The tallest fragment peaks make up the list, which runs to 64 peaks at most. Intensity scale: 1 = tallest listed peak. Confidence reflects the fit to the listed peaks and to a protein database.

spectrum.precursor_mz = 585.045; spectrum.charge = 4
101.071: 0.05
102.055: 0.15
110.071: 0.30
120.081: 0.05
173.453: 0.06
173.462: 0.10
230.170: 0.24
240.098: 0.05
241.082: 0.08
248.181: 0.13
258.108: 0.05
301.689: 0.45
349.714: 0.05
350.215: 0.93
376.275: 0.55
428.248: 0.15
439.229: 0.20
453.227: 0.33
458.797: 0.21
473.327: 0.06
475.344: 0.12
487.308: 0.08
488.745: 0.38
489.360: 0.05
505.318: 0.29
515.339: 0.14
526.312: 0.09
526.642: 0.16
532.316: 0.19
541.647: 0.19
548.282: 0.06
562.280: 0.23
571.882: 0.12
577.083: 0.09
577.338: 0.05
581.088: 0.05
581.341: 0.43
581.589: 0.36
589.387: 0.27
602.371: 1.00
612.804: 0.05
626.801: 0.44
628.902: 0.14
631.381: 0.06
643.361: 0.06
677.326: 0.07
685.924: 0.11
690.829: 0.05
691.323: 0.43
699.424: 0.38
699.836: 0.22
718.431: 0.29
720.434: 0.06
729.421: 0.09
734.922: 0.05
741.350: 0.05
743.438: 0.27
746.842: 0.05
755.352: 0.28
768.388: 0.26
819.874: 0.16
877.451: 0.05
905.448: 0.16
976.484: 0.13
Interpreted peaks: y1 = 376.275, y2 = 505.318, y3 = 602.371, y3^2 = 301.689, y4 = 699.424, y4^2 = 350.215, b4 = 768.388, b5 = 905.448, b5^2 = 453.227, b6 = 976.484, b6^2 = 488.745, b7^2 = 562.280, b8^2 = 626.801, b9^2 = 691.323, b10^2 = 755.352, b11^2 = 819.874, y2-H2O = 487.308, b10-NH3^2 = 746.842, a5 = 877.451, int EQ-H2O = 240.098, int EQ = 258.108, imm(Q) = 101.071, imm(E) = 102.055, imm(H) = 110.071, imm(F) = 120.081, tag ion = 230.170
Candidate sequences:
1) [+229.1629]-FYNNHAFEEQEPPEK[+229.1629] | 99%
Chemical formula: C101[13C]8H155N23[15N]2O32 | Theoretical neutral mass: 2336.1479 Da | Share of listed intensity explained: 60% | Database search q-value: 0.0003 | Organism: Homo sapiens | Precursor neutral mass: 2336.151 Da | Stretches of unproven order: F1-N4

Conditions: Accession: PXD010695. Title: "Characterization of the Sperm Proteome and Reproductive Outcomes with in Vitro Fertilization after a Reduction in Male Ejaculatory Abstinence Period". In terms of species, the sample is from Homo sapiens. Recorded for this sample: material: sperm from semen; clinical group: normal. The digest was prepared with trypsin. MS instrument: Orbitrap Fusion | fragmentation: HCD.